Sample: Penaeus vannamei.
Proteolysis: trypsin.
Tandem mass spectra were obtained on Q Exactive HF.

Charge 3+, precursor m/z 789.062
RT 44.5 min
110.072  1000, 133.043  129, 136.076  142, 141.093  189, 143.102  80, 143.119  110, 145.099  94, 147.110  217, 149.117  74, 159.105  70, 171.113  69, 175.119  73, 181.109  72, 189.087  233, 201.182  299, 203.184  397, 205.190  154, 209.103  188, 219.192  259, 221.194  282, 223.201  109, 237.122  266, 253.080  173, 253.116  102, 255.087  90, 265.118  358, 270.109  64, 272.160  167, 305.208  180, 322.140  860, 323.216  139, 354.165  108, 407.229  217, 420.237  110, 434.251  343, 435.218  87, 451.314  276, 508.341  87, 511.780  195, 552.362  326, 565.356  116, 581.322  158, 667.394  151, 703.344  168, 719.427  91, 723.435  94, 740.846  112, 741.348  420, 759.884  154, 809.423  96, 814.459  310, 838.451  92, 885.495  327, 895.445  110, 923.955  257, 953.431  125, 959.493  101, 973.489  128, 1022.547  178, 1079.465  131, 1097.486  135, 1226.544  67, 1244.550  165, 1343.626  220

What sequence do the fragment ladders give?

Precursor m/z 789.062, charge 3+, neutral mass 2364.164 Da.

y series read C-terminus first; origin at water plus a proton (19.018):
y1 451.314: +432.296 = K(+304.21)
y2 552.362: +101.048 = T
y3 667.394: +115.032 = D
y4 814.459: +147.065 = F
y5 885.495: +71.036 = A
y6 1022.547: +137.052 = H
From the final y ion to the full peptide (MH+): 1342.62 = unidentified residues

b ladder (N-terminus first), start = proton (1.007):
b1 434.251: +433.244 = E with the terminal +304.21
b2 581.322: +147.071 = F
b3 741.348: +160.026 = C(+57.02)
b5 953.431: +212.083 = possibly D + P
b7 1097.486: +144.055 = possibly G + S
b8 1244.550: +147.064 = F
b9 1343.626: +99.076 = V

Putting the steps together: (itraq8)-EFC(cam)[gap 212.083][gap 144.055]FVHAFDTK(itraq8). This is not a full sequence.

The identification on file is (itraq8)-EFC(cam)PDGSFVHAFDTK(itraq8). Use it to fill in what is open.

PD accounts for the 212.083 gap (calc. 212.080).
GS accounts for the 144.055 gap (calc. 144.053).
Whole peptide: calculated 2364.167 Da, measured 2364.164.

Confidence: 0.99
Fragment annotation: {"imm(H)": 110.072, "b3": 741.348, "b1": 434.251, "y5": 885.495, "y2": 552.362, "y4": 814.459, "y1": 451.314, "b9": 1343.626, "y6^2": 511.780, "y6": 1022.547, "b8": 1244.550, "b2": 581.322, "y3": 667.394, "b7": 1097.486, "b7-18": 1079.465, "imm(C(cam))": 133.043, "b5": 953.431, "b10^2": 740.846, "b8-18": 1226.544, "internal-PDG": 270.109}